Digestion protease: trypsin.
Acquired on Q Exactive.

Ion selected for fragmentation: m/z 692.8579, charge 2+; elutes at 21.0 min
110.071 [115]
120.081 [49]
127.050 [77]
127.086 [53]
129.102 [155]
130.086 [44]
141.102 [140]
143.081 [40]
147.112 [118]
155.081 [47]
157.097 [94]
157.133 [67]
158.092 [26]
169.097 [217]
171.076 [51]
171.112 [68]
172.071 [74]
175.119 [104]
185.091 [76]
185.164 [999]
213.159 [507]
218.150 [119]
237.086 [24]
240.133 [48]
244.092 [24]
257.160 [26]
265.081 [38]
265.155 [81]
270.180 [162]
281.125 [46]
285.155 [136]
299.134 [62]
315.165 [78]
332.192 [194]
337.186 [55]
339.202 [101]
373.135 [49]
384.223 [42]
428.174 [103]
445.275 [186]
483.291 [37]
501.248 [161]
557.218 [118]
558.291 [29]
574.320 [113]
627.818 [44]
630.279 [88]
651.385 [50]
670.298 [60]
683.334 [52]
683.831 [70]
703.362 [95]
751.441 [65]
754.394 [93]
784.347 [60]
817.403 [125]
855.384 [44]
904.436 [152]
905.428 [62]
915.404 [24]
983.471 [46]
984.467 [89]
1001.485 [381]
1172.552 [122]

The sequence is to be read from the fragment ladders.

Charge 2+ and m/z 692.8579 put the neutral mass of the precursor at 1383.701 Da.

y series read C-terminus first; origin at water plus a proton (19.018):
y1 147.112: +128.094 = K
y2 218.150: +71.038 = A
y3 332.192: +114.042 = N
y4 445.275: +113.083 = L/I
y5 574.320: +129.045 = E
y6 703.362: +129.042 = E
y7 817.403: +114.041 = N
y8 904.436: +87.033 = S
y9 1001.485: +97.049 = P
y11 1172.552: +171.067 = a gap that fits G + N (order open)
Going from the last y ion to the whole peptide (MH+): 212.16 = a gap that fits L/I + V (order open)

The b series is read from the N-terminus and starts from a proton (1.007):
b2 213.159: +212.152 = a gap that fits L/I + V (order open)
b3 270.180: +57.021 = G
b4 384.223: +114.043 = N

These singly charged ions give only part of the sequence: [212.152 Da]GNPSNEELNAK. Any L could be I.

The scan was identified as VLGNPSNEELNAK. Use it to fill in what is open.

- VL: calculated 212.152, observed 212.152
Total: 1383.699 Da calculated, 1383.701 Da from the precursor.

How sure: almost certain, 99%
Peak labels:
m/z 129.102: y1-H2O
m/z 130.086: y1-NH3
m/z 147.112: y1
m/z 157.097: int. PS-CO
m/z 171.112: int. LG
m/z 172.071: int. GN
m/z 185.091: int. PS
m/z 185.164: a2
m/z 213.159: b2
m/z 218.150: y2
m/z 244.092: int. NE
m/z 270.180: b3
m/z 281.125: int. NPS-H2O
m/z 285.155: int. LGN
m/z 299.134: int. NPS
m/z 315.165: y3-NH3
m/z 332.192: y3
m/z 373.135: int. NEE
m/z 384.223: b4
m/z 428.174: int. PSNE
m/z 445.275: y4
m/z 501.248: y9++
m/z 557.218: int. PSNEE
m/z 574.320: y5
m/z 670.298: int. PSNEEL
m/z 703.362: y6
m/z 817.403: y7
m/z 904.436: y8
m/z 983.471: y9-H2O
m/z 984.467: y9-NH3
m/z 1001.485: y9
m/z 1172.552: y11